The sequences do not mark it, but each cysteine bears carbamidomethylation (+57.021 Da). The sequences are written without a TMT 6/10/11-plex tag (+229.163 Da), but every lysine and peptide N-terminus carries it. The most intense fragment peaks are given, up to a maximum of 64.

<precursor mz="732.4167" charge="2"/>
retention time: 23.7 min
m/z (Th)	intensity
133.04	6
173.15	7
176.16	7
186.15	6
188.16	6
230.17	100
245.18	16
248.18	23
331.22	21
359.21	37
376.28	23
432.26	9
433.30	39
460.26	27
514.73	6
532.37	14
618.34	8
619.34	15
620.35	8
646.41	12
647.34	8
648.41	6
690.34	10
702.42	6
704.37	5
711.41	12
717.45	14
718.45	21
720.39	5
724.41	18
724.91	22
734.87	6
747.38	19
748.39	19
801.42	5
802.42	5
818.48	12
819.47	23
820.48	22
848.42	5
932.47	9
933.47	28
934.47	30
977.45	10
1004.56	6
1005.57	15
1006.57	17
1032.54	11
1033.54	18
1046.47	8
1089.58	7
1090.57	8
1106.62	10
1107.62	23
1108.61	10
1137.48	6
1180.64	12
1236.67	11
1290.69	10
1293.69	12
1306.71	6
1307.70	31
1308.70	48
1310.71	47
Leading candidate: ETWTANVGK [0.99]
Calculated monoisotopic mass: 1462.8186 Da | Cleavages seen: 7 of 8 | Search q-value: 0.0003 | Source protein: Prothrombin (F2, P00734) | Organism: Homo sapiens | Observed mass: 1462.819 Da | Residues whose order the peaks leave open: W3-T4
Annotation:
  230.17 intact tag
  331.22 a1
  359.21 b1
  376.28 y1
  432.26 a2
  433.30 y2
  460.26 b2
  532.37 y3
  618.34 a3
  646.41 y4
  717.45 y5
  932.47 b6

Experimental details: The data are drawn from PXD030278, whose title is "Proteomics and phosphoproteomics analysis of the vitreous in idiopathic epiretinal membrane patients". The biological material was derived from Homo sapiens. Sample conditions: material: vitreous humor. Protease for the digest: trypsin. Instrument = Orbitrap Exploris 480; fragmentation = HCD.